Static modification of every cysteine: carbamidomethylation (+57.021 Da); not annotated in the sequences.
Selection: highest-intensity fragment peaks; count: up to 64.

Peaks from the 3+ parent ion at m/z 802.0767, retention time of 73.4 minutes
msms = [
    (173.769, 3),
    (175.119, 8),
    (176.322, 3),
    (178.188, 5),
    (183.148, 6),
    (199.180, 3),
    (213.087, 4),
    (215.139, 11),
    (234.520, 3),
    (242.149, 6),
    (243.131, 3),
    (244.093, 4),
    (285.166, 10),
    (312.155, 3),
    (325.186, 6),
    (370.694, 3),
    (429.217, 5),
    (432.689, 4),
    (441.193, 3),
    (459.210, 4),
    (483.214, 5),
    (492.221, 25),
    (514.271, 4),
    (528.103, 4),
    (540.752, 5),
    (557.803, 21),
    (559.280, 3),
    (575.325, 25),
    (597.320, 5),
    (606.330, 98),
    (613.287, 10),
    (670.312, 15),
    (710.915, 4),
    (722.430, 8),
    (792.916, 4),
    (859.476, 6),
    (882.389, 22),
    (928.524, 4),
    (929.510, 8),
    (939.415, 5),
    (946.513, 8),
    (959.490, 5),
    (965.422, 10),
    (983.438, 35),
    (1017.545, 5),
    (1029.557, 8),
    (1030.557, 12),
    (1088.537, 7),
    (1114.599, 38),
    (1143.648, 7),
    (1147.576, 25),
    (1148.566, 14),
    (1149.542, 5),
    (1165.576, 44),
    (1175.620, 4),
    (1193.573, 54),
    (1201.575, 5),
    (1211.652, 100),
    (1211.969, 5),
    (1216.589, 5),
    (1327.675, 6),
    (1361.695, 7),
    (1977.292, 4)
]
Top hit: RQPCAGPDTPIPPASHFSLSLR - 99%
Mods: only the fixed ones
Calculated monoisotopic mass: 2403.2117 Da
Bond coverage: 12 of 21
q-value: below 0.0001
Precursor neutral mass: 2403.208 Da
Residues whose order the peaks leave open: R1-Q2, P3-A5, P7-D8, H16-L21
Matched peaks: 175.12 is y1, 859.48 is y7, 946.51 is y8, 1017.55 is y9, 1114.60 is y10, 557.80 is y10^2+, 1211.65 is y11, 606.33 is y11^2+, 285.17 is b2, 613.29 is b5, 670.31 is b6, 882.39 is b8, 983.44 is b9, 492.22 is b9^2+, 540.75 is b10^2+, 1193.57 is b11, 597.32 is y11-H2O^2+, 432.69 is b8-H2O^2+, 965.42 is b9-H2O, 483.21 is b9-H2O^2+, 1165.58 is a11, 213.09 is int. PD

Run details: In terms of species, the sample is from Homo sapiens. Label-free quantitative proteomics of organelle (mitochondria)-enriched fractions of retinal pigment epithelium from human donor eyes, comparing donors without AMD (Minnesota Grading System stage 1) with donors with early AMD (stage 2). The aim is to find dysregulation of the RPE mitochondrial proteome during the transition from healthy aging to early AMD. enzyme=trypsin. Data were collected on Orbitrap Fusion Lumos.